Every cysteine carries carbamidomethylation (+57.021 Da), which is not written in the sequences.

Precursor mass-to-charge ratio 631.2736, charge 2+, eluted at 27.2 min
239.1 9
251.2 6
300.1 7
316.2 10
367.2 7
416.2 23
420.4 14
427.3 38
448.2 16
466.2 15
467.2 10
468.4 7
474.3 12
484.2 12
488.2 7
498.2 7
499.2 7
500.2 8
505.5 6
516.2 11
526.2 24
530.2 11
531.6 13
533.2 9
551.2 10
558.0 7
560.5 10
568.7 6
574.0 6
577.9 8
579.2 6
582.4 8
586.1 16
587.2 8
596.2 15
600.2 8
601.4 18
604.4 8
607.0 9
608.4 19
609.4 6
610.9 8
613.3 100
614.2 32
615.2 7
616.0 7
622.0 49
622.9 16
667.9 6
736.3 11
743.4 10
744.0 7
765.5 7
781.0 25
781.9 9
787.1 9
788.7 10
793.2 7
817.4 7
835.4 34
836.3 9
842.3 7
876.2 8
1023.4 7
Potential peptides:
- TCASSTGAVTSGY - 0.90
Modifications: only the fixed ones
Calculated mass: 1260.5292 Da
Intensity explained: 28%
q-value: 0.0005
Source protein: Immunoglobulin lambda variable 7-43 (IGLV7-43, P04211)
Taxon: Homo sapiens
Order not shown by the fragments: T1-S4, S5-T6, G7-A8, T10-S11, G12-Y13
Peak annotations:
* 239.1 = y2
* 427.3 = y4
* 526.2 = y5
* 420.4 = b4
* 608.4 = b6
* 736.3 = b8
* 835.4 = b9
* 1023.4 = b11
* 579.2 = y6-18
* 817.4 = b9-18
* 622.0 = precursor-18^2
* 609.4 = b6 13C
* 836.3 = b9 13C

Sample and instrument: organism=Homo sapiens. Sample details: method: Orbitrap Fusion Lumos, chymotrypsin digest, CID. Proteins were subjected to digestion with chymotrypsin. For these spectra the fragmentation method was CID. Fragment tolerance: 0.5 m/z.